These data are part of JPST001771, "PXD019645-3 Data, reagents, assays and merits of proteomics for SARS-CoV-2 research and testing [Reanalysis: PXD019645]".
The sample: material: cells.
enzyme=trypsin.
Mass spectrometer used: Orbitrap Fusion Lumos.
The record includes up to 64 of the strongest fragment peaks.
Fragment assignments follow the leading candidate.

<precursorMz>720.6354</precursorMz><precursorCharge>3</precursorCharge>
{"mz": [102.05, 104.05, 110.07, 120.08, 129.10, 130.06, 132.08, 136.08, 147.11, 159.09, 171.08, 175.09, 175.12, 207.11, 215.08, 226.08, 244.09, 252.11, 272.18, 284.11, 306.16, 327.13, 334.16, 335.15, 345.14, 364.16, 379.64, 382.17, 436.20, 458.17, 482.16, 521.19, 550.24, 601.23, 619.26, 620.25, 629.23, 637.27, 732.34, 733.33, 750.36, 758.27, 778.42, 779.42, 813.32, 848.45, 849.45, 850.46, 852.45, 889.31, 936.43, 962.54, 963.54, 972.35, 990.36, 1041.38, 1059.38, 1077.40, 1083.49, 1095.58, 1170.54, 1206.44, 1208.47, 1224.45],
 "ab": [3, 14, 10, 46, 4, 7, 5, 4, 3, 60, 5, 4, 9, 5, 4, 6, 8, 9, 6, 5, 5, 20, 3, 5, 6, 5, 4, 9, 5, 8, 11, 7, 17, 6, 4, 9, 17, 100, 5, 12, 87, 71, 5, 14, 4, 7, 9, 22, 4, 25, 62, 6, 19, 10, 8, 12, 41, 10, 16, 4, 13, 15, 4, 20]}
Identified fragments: 175.12 = y1 +R, 335.15 = y2 +C[Carbamidomethyl], 436.20 = y3 +T, 550.24 = y4 +N, 637.27 = y5 +S, 750.36 = y6 +L, 936.43 = y7 +W, 1083.49 = y8 +F, 1170.54 = y9 +S, 252.11 = b2 +HN, 482.16 = b4 +DD, 629.23 = b5 +F, 758.27 = b6 +E, 379.64 = b6^2+, 889.31 = b7 +M, 990.36 = b8 +T, 1077.40 = b9 +S, 1224.45 = b10 +F, 619.26 = y5-H2O, 620.25 = y5-NH3, 732.34 = y6-H2O, 733.33 = y6-NH3, 972.35 = b8-H2O, 1059.38 = b9-H2O, 1206.44 = b10-H2O, 601.23 = a5, 306.16 = internal-FW-CO, 334.16 = internal-FW, 102.05 = imm(E), 104.05 = imm(M), 110.07 = imm(H), 120.08 = imm(F), 159.09 = imm(W)
Candidate: HNDDFEMTSFWLSNTC[Carbamidomethyl]R
P(correct): 0.99
Modifications: carbamidomethylation on C16 | Monoisotopic mass: 2158.8837 Da | Precursor mass error: +0.3 ppm | Matched intensity: 76% | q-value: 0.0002 | Precursor neutral mass: 2158.884 Da